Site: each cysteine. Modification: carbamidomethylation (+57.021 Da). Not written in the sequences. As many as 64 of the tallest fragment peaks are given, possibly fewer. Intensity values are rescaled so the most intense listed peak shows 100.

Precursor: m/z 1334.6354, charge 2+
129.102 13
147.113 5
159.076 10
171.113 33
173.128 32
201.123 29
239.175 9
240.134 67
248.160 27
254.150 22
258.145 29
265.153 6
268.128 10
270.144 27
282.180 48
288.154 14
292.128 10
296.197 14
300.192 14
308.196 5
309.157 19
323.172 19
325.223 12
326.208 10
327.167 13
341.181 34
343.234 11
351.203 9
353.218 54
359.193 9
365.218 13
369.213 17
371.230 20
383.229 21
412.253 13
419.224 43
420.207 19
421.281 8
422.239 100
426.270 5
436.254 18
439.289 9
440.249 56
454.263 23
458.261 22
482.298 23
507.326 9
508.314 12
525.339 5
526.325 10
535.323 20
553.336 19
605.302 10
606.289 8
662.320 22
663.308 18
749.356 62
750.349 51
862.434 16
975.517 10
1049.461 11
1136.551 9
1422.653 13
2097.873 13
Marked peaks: 147.113 y1 +K; 248.160 y2 +T; 419.224 y4 +GN; 605.302 y5 +W; 662.320 y6 +G; 749.356 y7 +S; 862.434 y8 +I; 975.517 y9 +L; 1422.653 y13; 171.113 b2 +VA; 258.145 b3 +S; 371.230 b4 +I; 458.261 b5 +S; 129.102 y1-H2O; 240.134 b3-H2O; 353.218 b4-H2O; 440.249 b5-H2O; 553.336 b6-H2O; 343.234 a4; 270.144 SIS-H2O internal; 288.154 SIS internal; 359.193 ASIS internal
Top hit: VASISLPTSCASAGTQ(deam)CLISGWGNTK at M+1
Conf.: medium, 80%
Alternatives: none found
Observed mass: 2667.256 Da (M+1 peak)

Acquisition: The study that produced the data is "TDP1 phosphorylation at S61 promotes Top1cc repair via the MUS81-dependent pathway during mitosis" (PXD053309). The sample derives from Homo sapiens. Digest: trypsin. Fragmentation by HCD; spectra measured on Q Exactive.